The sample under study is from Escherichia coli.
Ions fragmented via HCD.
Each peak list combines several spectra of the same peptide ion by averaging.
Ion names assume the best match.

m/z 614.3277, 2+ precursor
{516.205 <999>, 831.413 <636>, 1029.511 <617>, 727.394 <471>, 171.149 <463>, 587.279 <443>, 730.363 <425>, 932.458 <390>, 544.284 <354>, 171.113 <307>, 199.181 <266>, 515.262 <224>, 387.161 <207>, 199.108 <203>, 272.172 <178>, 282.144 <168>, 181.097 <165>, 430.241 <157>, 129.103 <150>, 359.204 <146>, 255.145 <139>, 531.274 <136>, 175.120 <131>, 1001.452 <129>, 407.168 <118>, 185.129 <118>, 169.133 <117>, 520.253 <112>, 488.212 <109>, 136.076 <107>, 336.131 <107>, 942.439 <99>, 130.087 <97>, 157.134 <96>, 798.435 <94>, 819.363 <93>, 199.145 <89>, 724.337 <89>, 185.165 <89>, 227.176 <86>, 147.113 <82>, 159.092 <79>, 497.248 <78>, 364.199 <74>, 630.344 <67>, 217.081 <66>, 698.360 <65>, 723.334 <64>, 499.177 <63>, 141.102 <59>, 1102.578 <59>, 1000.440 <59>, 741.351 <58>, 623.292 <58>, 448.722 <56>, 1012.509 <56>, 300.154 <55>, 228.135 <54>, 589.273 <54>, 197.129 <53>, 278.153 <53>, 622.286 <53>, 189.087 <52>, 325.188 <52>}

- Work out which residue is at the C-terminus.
  R, that is, arginine.

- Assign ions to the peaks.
  m/z 175.120: y1 +R
m/z 272.172: y2 +P
m/z 359.204: y3 +S
m/z 430.241: y4 +A
m/z 544.284: y5 +N
m/z 730.363: y6 +W
m/z 831.413: y7 +T
m/z 932.458: y8 +T
m/z 1029.511: y9 +P
m/z 515.262: y9^2
m/z 199.145: b2 +VV
m/z 255.145: y2-NH3
m/z 171.149: a2
m/z 282.144: int. PTT-H2O
m/z 300.154: int. PTT
m/z 159.092: imm(W)

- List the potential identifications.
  {"VVPTTWNASPR": 0.99}

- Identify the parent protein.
  Hydrogenase-1 large chain (hyaB, P0ACD8), residues 529 to 539.

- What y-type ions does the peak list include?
  y1, y2, y3, y4, y5, y6, y7, y8 and y9.